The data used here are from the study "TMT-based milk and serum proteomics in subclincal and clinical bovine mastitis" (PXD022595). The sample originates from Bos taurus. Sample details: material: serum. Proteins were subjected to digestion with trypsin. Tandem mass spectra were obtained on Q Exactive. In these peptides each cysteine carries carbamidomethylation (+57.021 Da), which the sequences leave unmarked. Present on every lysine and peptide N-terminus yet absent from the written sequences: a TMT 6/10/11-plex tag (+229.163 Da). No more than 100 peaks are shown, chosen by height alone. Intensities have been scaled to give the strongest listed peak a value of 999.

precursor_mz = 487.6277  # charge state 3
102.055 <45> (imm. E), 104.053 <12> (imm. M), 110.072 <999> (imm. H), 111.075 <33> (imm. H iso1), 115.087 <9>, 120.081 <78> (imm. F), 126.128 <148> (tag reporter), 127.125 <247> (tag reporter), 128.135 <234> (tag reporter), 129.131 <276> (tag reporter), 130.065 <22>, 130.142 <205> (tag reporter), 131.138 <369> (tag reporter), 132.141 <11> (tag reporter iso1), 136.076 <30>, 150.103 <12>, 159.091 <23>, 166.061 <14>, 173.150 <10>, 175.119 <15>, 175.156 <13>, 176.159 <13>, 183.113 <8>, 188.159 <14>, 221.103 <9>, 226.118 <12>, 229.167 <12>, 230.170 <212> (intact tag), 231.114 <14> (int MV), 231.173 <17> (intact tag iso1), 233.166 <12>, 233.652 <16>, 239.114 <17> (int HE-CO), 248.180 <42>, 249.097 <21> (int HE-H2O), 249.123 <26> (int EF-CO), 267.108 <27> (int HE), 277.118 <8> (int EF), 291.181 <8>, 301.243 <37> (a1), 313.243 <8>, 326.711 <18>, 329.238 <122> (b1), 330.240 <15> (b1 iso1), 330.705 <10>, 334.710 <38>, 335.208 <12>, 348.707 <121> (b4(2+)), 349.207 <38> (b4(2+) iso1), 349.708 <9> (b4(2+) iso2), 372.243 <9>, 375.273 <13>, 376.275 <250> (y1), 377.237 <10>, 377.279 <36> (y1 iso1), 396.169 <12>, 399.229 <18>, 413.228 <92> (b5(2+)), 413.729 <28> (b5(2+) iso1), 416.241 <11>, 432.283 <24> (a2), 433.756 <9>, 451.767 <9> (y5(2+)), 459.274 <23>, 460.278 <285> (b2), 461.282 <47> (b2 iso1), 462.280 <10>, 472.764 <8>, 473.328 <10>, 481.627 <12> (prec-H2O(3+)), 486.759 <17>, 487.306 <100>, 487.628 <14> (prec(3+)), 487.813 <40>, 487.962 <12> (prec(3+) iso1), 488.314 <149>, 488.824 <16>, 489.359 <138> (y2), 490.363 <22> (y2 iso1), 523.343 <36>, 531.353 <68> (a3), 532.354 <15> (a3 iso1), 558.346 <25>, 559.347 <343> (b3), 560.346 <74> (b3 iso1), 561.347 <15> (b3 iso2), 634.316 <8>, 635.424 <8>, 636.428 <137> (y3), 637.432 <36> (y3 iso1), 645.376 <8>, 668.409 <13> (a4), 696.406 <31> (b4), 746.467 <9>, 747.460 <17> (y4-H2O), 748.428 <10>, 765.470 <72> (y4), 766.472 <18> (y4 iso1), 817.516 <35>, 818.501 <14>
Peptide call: VMVHEFIK
Reliability: almost certain, 99%
Not ruled out: none in contention
Modifications: only the fixed ones
Chemical formula: C63[13C]8H115N13[15N]2O15S
Precursor mass error: -1.0 ppm
Share of listed intensity explained: 84%
Cleavages seen: 7 of 7
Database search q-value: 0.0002
From protein: Apolipoprotein B (APOB, E1BNR0)
Position in protein: 2330-2337